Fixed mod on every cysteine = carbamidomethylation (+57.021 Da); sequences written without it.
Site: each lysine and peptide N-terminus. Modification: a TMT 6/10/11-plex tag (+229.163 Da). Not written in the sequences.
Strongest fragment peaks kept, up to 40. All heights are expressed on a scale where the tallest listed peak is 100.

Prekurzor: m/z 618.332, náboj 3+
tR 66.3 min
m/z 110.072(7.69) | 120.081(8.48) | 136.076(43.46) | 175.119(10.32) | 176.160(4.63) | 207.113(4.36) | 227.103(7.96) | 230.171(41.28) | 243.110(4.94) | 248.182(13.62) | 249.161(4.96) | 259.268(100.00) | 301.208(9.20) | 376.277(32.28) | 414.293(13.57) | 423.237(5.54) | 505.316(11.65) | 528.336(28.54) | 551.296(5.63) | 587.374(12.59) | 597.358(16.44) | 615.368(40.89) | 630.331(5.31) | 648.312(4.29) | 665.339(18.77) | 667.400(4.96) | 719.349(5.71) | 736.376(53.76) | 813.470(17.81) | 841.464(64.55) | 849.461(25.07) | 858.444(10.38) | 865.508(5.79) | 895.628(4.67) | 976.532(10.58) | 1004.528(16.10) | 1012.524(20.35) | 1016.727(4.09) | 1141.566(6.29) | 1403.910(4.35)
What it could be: {"ALNSPEYIANQFTR": 0.99}
Formula: C80[13C]4H130N21[15N]O25; Calculated mass: 1851.9682 Da; Organism: Bacillus subtilis
Labelled peaks: 120.081 is imm F | 136.076 is imm Y | 175.119 is y1 | 227.103 is internal-PE | 230.171 is intact tag | 243.110 is internal-NQ | 301.208 is b1 | 414.293 is b2 | 423.237 is y3 | 528.336 is b3 | 551.296 is y4 | 587.374 is a4 | 597.358 is b4-H2O | 615.368 is b4 | 648.312 is y5-NH3 | 665.339 is y5 | 719.349 is y6-NH3 | 736.376 is y6 | 813.470 is a6 | 841.464 is b6 | 849.461 is y7 | 976.532 is a7 | 1004.528 is b7 | 1012.524 is y8 | 1141.566 is y9

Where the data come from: The biological source of the sample is Bacillus subtilis PY79. The sample: strain: PY79; material: mature spores; extract: high pH reversed-phase peptide fraction; fraction: 4. Enzyme: trypsin. Measured on Orbitrap Fusion.